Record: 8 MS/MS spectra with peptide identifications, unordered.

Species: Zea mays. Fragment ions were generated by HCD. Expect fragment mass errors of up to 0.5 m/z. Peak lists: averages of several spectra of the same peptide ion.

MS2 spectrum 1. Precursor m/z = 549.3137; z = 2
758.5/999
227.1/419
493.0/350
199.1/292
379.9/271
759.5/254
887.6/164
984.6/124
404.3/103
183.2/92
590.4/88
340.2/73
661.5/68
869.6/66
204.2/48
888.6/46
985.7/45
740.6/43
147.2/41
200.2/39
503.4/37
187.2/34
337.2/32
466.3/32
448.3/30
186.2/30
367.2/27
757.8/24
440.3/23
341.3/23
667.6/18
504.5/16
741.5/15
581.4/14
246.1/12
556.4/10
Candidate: IPEPASVLSGK, 99%
Molecular formula: C49H84N12O16
Fragment assignments:
147.2 y1
204.2 y2
404.3 y4
503.4 y5
590.4 y6
661.5 y7
758.5 y8
379.9 y8++
887.6 y9
984.6 y10
493.0 y10++
340.2 b3
186.2 y2-H2O
187.2 y2-NH3
740.6 y8-H2O
869.6 y9-H2O
183.2 a2
504.5 y5 isotope
759.5 y8 isotope
888.6 y9 isotope
985.7 y10 isotope

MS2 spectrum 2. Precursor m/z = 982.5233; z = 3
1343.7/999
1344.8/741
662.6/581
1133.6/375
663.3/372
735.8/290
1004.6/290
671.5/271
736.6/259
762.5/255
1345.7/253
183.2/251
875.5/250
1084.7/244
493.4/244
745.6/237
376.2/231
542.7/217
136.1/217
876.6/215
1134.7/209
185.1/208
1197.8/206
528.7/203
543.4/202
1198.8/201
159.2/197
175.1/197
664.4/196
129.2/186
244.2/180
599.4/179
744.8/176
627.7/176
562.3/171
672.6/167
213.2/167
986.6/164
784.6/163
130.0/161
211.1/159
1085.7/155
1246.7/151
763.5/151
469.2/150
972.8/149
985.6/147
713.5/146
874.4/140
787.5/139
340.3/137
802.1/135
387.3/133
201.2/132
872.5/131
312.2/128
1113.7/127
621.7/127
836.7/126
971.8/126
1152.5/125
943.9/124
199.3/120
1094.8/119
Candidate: IVVVHHVSN[Deamidated]VLGSM[Oxidation]LPIEEIVTWSNR, 99%
Molecular formula: C132H213N35O39S
Fragment assignments:
175.1 y1
376.2 y3
562.3 y4
663.3 y5
762.5 y6
875.5 y7
1004.6 y8
1133.6 y9
1246.7 y10
1343.7 y11
874.4 y15++
213.2 b2
312.2 b3
784.6 b7
986.6 b9
543.4 b10++
745.6 b14++
802.1 b15++
185.1 a2
971.8 b18++ or y17-H2O++
159.2 imm(W)
664.4 y5 isotope
763.5 y6 isotope
1134.7 y9 isotope
1344.8 y11 isotope

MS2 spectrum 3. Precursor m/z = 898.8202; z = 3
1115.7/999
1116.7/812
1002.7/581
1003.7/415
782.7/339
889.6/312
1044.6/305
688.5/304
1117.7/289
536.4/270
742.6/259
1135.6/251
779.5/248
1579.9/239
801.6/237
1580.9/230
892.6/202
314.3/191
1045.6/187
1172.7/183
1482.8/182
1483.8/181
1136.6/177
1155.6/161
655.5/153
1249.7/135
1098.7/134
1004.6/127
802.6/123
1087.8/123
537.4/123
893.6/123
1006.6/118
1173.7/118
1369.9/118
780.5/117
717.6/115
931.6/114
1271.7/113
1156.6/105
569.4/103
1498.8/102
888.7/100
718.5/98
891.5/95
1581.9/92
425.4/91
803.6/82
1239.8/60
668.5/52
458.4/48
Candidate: KVDIAQSFLLPPNVQNEINEIQGK, 90%
Molecular formula: C120H196N32O38
Fragment assignments:
688.5 y6
801.6 y7
1044.6 y9
1172.7 y10
1271.7 y11
1482.8 y13
1579.9 y14
889.6 b8
1002.7 b9
1115.7 b10
314.3 y3-H2O
1155.6 y10-NH3
1098.7 b10-NH3
1087.8 a10
655.5 b6 or b12++
802.6 y7 isotope
1003.7 b9 isotope
1045.6 y9 isotope
1116.7 b10 isotope
1156.6 y10-NH3 isotope
1173.7 y10 isotope
1483.8 y13 isotope
1580.9 y14 isotope

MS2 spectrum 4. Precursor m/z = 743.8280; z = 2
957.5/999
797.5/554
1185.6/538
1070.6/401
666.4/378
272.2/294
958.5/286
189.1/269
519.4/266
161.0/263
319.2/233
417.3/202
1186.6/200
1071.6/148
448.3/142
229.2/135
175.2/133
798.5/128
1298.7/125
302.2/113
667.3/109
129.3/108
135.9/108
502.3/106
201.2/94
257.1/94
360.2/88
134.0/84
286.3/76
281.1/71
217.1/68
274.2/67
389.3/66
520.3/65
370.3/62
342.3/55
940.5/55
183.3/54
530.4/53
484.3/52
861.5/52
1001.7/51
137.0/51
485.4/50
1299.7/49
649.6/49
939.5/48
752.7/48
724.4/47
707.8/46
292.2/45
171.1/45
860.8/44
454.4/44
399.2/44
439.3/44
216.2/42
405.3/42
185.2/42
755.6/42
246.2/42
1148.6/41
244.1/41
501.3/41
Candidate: GMLDLC[Carbamidomethyl]MFAEGSR, 99%
Molecular formula: C61H99N17O20S3
Fragment assignments:
175.2 y1
319.2 y3
448.3 y4
519.4 y5
666.4 y6
797.5 y7
957.5 y8
1070.6 y9
1185.6 y10
1298.7 y11
189.1 b2
302.2 b3
417.3 b4
530.4 b5
244.1 y2-H2O
501.3 y5-H2O
939.5 y8-H2O
171.1 b2-H2O
161.0 a2
274.2 a3
389.3 a4
502.3 a5 or y5-NH3
520.3 y5 isotope
667.3 y6 isotope
798.5 y7 isotope
958.5 y8 isotope
1071.6 y9 isotope
1186.6 y10 isotope
1299.7 y11 isotope

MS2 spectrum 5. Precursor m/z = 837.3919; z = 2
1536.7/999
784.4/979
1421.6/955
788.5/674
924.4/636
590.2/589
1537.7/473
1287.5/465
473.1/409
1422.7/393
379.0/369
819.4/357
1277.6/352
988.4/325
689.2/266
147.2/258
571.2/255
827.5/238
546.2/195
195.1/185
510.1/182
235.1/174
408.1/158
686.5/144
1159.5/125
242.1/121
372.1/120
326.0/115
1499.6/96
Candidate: HDGSYESDPAVEIVR, 98%
Molecular formula: C71H108N20O27
Protein's organism: Zea mays
Fragment assignments:
686.5 y6
1277.6 y11
1421.6 y13
1536.7 y14
689.2 b6
988.4 b9
1287.5 b12
1499.6 b14
235.1 b2-H2O
379.0 b4-H2O
1422.7 y13 isotope
1537.7 y14 isotope

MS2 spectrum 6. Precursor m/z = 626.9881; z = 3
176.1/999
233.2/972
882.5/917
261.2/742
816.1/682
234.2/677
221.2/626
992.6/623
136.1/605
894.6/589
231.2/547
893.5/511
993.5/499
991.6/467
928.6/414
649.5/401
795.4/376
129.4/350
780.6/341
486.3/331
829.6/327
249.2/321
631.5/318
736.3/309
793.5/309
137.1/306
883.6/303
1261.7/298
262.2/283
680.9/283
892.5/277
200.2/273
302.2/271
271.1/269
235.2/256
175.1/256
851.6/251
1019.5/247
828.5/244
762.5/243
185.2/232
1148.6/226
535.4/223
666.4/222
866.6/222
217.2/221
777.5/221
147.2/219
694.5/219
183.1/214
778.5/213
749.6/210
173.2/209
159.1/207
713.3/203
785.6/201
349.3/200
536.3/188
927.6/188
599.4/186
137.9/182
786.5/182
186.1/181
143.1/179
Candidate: FTAAQVLEHPWLHDSK, 99%
Molecular formula: C87H127N23O24
Fragment assignments:
147.2 y1
349.3 y3
175.1 y3++
486.3 y4
599.4 y5
785.6 y6
882.5 y7
1019.5 y8
1148.6 y9
1261.7 y10
631.5 y10++
680.9 y11++
780.6 y13++
816.1 y14++
866.6 y15++
249.2 b2
217.2 y2-NH3
231.2 b2-H2O
302.2 b3-H2O
713.3 b7-H2O
221.2 a2
159.1 imm(W)
883.6 y7 isotope

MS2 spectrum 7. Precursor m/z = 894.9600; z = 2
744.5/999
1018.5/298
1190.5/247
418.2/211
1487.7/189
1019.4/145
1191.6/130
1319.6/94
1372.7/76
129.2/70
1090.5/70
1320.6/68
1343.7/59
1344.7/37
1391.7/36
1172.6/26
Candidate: ISTPAETAPRPSYPSSK, 90%
Molecular formula: C78H125N21O27
Protein's organism: Zea mays
Fragment assignments:
418.2 y4
1018.5 y9
1190.5 y11
1319.6 y12
1487.7 y14
744.5 y14++
129.2 y1-H2O
1172.6 y11-H2O
1372.7 y13-H2O
1343.7 a13
1019.4 y9 isotope
1320.6 y12 isotope

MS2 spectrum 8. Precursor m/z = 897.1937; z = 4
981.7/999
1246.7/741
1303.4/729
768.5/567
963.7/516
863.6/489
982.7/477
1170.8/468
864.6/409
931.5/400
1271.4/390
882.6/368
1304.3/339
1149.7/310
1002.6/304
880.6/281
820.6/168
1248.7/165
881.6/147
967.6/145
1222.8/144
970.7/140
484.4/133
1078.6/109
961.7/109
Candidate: KPVIEITTVPPAPVGFTISSGDM[Oxidation]DDAYSGSQHPR, 90%
Molecular formula: C157H245N41O53S
Fragment assignments:
768.5 y7
931.5 y8
1002.6 y9
863.6 y16++
970.7 y18++
1170.8 y22++
1303.4 y25++
882.6 b8
981.7 b9
1078.6 b10
1246.7 b12
961.7 y18-H2O++
963.7 b9-H2O
982.7 b9 isotope